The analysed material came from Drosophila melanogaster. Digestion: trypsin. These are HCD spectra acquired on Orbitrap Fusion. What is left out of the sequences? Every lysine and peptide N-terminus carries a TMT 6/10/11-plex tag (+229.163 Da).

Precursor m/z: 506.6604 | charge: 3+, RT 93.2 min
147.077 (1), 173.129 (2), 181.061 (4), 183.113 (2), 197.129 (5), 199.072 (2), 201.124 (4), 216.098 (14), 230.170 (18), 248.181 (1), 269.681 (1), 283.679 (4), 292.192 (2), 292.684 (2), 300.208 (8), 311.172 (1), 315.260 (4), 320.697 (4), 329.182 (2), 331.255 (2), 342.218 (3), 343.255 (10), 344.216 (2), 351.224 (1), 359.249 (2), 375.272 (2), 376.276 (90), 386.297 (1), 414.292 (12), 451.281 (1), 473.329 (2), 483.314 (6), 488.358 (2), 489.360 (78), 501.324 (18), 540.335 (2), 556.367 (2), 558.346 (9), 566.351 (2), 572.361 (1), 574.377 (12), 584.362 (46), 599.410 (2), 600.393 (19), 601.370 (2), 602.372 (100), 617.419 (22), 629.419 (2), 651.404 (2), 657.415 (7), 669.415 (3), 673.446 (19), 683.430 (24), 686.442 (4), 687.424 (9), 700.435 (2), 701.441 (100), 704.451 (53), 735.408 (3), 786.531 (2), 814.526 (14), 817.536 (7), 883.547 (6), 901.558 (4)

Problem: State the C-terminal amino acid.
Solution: Lysine (K).

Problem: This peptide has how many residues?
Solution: A total of 10 residues.

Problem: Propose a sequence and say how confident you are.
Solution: LASTVISQLK
Est. probability: 0.99

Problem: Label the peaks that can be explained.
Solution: 173.129 -> internal-TV-CO; 183.113 -> internal-TV-H2O; 201.124 -> internal-TV; 216.098 -> internal-SQ; 230.170 -> tag ion; 311.172 -> internal-ISQ-H2O; 315.260 -> a1; 329.182 -> internal-ISQ; 343.255 -> b1; 344.216 -> y4-NH3^2; 359.249 -> y1-NH3; 376.276 -> y1; 386.297 -> a2; 414.292 -> b2; 473.329 -> a3; 483.314 -> b3-H2O; 489.360 -> y2; 501.324 -> b3; 574.377 -> a4; 584.362 -> b4-H2O; 599.410 -> y3-H2O; 600.393 -> y3-NH3; 602.372 -> b4; 617.419 -> y3; 673.446 -> a5; 683.430 -> b5-H2O; 686.442 -> y4-H2O; 687.424 -> y4-NH3; 701.441 -> b5; 704.451 -> y4; 786.531 -> a6; 814.526 -> b6; 817.536 -> y5; 883.547 -> b7-H2O; 901.558 -> b7